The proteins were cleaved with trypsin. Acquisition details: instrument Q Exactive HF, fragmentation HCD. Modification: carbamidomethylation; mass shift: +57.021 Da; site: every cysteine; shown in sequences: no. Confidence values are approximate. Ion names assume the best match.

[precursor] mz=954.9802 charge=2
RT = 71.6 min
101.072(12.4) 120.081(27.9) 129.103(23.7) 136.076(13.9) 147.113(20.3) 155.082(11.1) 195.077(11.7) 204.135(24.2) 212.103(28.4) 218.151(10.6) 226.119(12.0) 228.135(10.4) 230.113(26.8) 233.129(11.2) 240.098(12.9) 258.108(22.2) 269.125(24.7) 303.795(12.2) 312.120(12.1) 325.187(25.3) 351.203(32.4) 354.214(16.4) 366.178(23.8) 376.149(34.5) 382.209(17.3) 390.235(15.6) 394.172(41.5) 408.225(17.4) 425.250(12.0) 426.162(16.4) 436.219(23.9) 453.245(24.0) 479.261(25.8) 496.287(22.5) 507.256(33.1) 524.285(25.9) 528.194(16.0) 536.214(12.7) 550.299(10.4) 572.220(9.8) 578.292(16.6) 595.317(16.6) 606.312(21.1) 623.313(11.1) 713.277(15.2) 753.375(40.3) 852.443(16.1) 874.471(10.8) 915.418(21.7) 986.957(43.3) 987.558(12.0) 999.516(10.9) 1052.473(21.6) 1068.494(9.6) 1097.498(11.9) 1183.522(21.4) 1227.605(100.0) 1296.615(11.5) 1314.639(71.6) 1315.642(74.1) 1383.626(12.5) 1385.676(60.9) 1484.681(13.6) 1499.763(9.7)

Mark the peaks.
120.081: imm(F), 129.103: y1-18, 147.113: y1, 218.151: y2, 226.119: int. AGP, 269.125: int. GPN, 325.187: int. PNI, 382.209: int. GPNI, 390.235: y4, 394.172: b5-17, 496.287: a6, 507.256: b6-17, 524.285: b6, 578.292: b7-17, 595.317: b7, 606.312: y6, 753.375: y7, 852.443: y8, 999.516: y9, 1227.605: y11, 1296.615: y12-18, 1314.639: y12, 1315.642: y12 13C, 1385.676: y13

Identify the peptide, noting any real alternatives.
AAGPNIASPMFVFTDATAK
Match confidence: 99%